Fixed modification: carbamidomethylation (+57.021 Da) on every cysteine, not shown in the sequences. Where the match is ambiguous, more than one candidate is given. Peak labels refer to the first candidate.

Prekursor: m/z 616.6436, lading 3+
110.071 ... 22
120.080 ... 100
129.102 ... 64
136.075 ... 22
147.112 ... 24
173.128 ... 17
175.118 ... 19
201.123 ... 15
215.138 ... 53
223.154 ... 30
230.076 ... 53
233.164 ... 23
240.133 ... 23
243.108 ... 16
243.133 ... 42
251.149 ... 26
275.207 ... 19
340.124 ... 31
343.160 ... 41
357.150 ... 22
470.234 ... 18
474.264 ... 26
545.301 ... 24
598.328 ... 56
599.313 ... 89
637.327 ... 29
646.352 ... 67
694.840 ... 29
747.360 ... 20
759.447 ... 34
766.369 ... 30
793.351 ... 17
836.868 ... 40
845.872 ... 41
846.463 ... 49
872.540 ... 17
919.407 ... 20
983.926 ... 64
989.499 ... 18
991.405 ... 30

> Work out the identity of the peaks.
m/z 175.118: y1
m/z 230.076: b2
m/z 343.160: b3
m/z 474.264: y4
m/z 545.301: y5
m/z 646.352: y6
m/z 694.840: y13-H2O 2+
m/z 846.463: y8

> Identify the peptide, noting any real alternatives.
DNLVW[Oxidation]SDGVSITAEGIR, 0.99

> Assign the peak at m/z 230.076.
mz=230.076; ion=b2; description=the first 2 residues (DN), charge 1+